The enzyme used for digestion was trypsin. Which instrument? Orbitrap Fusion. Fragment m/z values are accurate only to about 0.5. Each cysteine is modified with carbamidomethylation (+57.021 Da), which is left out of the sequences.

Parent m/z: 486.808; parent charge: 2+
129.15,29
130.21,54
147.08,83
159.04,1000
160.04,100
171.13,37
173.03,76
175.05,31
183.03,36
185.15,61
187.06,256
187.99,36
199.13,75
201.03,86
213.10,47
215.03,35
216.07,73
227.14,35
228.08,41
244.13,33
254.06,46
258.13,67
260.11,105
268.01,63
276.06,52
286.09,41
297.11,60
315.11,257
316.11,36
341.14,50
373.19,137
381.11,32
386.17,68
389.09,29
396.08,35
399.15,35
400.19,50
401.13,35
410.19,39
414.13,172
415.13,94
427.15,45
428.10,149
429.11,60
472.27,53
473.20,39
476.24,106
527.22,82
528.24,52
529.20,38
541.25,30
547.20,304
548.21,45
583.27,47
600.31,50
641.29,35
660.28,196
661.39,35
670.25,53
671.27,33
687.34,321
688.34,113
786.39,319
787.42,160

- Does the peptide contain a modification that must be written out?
  No reportable modification.

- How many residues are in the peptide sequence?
  Residue count: 9.

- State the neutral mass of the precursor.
  The expression (m/z − 1.00728) × 2 evaluates to 971.601 Da.

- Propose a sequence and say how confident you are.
  KLIATGIEK
Match probability: 0.95

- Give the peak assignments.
  y1 +K at 147.08; y2 +E at 276.06; y3 +I at 389.09; y5 +TG at 547.20; b5 at 527.22; y2-H2O at 258.13; y4-H2O at 428.10; y6-H2O at 600.31; y5 iso1 at 548.21

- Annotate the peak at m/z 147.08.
  m/z 147.08 is y1: the last residue (K), charge 1+.

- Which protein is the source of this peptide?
  Precorrin-3 methyltransferase (Tery_4366, Q10WL6), residues 254 to 262.